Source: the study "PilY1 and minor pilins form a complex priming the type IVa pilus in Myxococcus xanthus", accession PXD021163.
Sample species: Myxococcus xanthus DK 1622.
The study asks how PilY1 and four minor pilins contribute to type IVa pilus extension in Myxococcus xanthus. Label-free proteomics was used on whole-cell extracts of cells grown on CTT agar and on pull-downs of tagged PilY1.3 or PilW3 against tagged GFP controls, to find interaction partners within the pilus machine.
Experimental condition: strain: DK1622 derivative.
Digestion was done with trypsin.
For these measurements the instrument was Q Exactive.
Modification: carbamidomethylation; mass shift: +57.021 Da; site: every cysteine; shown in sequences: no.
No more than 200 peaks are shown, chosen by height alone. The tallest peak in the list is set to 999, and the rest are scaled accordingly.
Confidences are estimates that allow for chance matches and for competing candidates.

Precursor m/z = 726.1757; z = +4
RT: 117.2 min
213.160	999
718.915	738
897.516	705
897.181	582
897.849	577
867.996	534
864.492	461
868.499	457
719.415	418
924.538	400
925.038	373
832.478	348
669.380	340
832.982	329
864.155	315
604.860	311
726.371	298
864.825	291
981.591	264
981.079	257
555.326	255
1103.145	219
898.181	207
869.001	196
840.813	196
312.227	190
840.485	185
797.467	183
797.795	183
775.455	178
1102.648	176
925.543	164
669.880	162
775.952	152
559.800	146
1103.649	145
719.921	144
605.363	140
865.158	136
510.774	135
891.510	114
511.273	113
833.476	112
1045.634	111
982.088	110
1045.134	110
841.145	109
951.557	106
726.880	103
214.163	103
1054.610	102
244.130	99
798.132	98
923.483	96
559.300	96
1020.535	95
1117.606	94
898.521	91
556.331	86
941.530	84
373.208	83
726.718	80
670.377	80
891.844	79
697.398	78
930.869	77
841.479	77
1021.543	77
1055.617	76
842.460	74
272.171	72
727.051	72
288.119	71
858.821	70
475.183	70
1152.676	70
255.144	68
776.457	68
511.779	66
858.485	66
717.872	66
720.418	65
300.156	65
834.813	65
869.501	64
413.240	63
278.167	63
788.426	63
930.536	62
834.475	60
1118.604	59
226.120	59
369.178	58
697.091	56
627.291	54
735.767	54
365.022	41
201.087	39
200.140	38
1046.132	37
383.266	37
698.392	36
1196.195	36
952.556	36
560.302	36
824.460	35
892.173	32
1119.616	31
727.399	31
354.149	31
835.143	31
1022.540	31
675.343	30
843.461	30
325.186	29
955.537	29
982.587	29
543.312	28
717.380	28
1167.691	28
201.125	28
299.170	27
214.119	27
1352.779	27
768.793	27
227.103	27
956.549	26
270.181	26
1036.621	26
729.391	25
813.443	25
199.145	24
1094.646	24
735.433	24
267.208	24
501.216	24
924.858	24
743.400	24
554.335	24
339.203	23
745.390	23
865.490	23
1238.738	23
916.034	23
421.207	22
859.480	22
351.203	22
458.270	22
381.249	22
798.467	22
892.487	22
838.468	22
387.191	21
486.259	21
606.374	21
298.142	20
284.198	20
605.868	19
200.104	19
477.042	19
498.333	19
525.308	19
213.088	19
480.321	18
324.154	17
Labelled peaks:
213.160 b2
718.915 y13²⁺
897.516 y25³⁺ isotope
897.181 y25³⁺
897.849 y25³⁺ 2nd isotope
867.996 y16²⁺
864.492 y24³⁺ isotope
868.499 y16²⁺ isotope
719.415 y13²⁺ isotope
924.538 y17²⁺
925.038 y17²⁺ isotope
832.478 y15²⁺
669.380 y12²⁺
832.982 y15²⁺ isotope
864.155 y24³⁺
604.860 y11²⁺
864.825 y24³⁺ 2nd isotope
981.079 y18²⁺
555.326 y5
1103.145 y20²⁺ isotope
898.181 y25³⁺ 3rd isotope
869.001 y16²⁺ 2nd isotope
840.813 y23³⁺ isotope
312.227 b3
840.485 y23³⁺
797.467 y22³⁺
797.795 y22³⁺ isotope
775.455 y14²⁺
1102.648 y20²⁺
925.543 y17²⁺ 2nd isotope
669.880 y12²⁺ isotope
775.952 y14²⁺ isotope
1103.649 y20²⁺ 2nd isotope
719.921 y13²⁺ 2nd isotope
605.363 y11²⁺ isotope
865.158 y24³⁺ 3rd isotope
833.476 y15²⁺ 2nd isotope
1045.634 y19²⁺ isotope
1045.134 y19²⁺
841.145 y23³⁺ 2nd isotope
951.557 y9
214.163 b2 isotope
1054.610 b10
244.130 DK internal
798.132 y22³⁺ 2nd isotope
556.331 y5 isotope
941.530 b9
670.377 y12²⁺ 2nd isotope
841.479 y23³⁺ 3rd isotope
1055.617 b10 isotope
272.171 y2
288.119 AES internal
255.144 y2-NH3
776.457 y14²⁺ 2nd isotope
720.418 y13²⁺ 3rd isotope
300.156 VAE internal
869.501 y16²⁺ 3rd isotope
278.167 y5²⁺
697.091 y19³⁺
735.767 y20³⁺ isotope
201.087 AE internal
1046.132 y19²⁺ 2nd isotope
383.266 b4
952.556 y9 isotope
1167.691 b11
299.170 LAN internal
1352.779 b13
270.181 VVA internal
1036.621 b10-H2O
813.443 b8
199.145 VV internal
735.433 y20³⁺
554.335 y10²⁺
1238.738 b12
916.034 y17-NH3²⁺
458.270 y4
798.467 y22³⁺ 3rd isotope
387.191 VAES internal
606.374 y11²⁺ 3rd isotope
605.868 y11²⁺ 2nd isotope
Proposed sequence: LVVAESVDKLLANLVETRPSVLPSVPR, probability 0.99
Molecular formula: C130H225N35O39; Mass error: +1.3 ppm; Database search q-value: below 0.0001; Protein match: Long-chain-fatty-acid--CoA ligase (MXAN_2959, Q1D855); Protein positions: 264-290; Neutral mass: 2900.674 Da
Apparently also in the isolation window: LVLATLLALDNPNFDVAPPPEPQVPEK (4+, m/z 725.15): y3 373.208, b5 498.333, y8 923.483, y9 1020.535